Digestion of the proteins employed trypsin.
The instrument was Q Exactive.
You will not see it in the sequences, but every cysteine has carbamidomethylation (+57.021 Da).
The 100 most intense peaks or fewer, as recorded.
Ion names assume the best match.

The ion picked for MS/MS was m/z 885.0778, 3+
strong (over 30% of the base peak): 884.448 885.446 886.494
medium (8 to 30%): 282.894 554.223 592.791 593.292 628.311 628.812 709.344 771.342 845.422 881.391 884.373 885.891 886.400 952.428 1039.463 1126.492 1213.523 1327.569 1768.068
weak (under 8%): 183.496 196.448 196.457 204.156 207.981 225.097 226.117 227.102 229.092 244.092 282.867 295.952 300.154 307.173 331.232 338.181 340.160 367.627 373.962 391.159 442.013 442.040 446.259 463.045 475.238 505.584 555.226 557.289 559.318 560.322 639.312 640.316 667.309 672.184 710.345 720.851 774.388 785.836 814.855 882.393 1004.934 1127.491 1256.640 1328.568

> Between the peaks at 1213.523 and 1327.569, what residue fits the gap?
Spacing 114.046 -> asparagine (N), residue mass 114.043.

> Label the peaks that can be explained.
225.097 b2; 226.117 int PQ; 244.092 int AGD; 300.154 int IGE; 338.181 b3; 340.160 int PQN; 475.238 b4; 592.791 b11^2; 593.292 b11^2 isotope; 628.311 b12^2; 628.812 b12^2 isotope; 709.344 y7; 710.345 y7 isotope; 720.851 b14^2; 774.388 b7; 845.422 b8; 881.391 y9; 882.393 y9 isotope; 952.428 y10; 1004.934 y21^2; 1039.463 y11; 1126.492 y12; 1127.491 y12 isotope; 1213.523 y13; 1327.569 y14; 1328.568 y14 isotope

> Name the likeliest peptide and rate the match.
SHLHIGEAPQNAANSSSAGDGTTTSSR
Certainty: 0.99

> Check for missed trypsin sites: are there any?
No site was missed.

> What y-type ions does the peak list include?
y7, y9, y10, y11, y12, y13, y14 and y21.

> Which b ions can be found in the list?
b2, b3, b4, b7, b8, b11, b12 and b14.